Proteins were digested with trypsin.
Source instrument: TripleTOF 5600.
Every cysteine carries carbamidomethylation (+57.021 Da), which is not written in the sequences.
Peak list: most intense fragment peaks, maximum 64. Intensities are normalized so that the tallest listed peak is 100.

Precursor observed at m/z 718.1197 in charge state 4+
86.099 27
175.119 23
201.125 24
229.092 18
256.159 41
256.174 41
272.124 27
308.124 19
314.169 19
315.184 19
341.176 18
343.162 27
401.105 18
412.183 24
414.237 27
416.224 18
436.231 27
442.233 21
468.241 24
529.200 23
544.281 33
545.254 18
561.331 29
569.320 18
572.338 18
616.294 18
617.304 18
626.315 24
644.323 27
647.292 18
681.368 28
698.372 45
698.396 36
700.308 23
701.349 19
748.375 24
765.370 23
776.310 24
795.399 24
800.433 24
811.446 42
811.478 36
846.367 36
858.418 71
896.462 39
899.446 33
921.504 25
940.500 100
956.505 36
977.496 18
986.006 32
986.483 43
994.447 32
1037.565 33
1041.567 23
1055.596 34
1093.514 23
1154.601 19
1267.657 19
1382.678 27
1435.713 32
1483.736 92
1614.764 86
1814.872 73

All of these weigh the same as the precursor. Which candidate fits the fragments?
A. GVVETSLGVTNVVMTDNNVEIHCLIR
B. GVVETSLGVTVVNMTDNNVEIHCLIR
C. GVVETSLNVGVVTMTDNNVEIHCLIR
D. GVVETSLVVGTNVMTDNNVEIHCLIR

C; GVVETSLNVGVVTMTDNNVEIHCLIR. Count of matched b and y ions: 10 for A, 10 for B, 14 for C and 10 for D.

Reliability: very strong, 99%
Fragment matches: y1 = 175.119; y5 = 698.372; y6 = 811.446; y7 = 940.500; y7+++ = 314.169; y10 = 1267.657; y11 = 1382.678; y12 = 1483.736; y13 = 1614.764; y14++ = 858.418; y15 = 1814.872; y17++ = 986.006; y21+++ = 795.399; b10 = 956.505; y4-NH3 = 544.281; y5-NH3++ = 341.176; y15-NH3++ = 899.446; y17-NH3++ = 977.496; b5-H2O = 468.241; b11-H2O = 1037.565; int NN = 229.092; int NVE = 343.162; L/I immonium = 86.099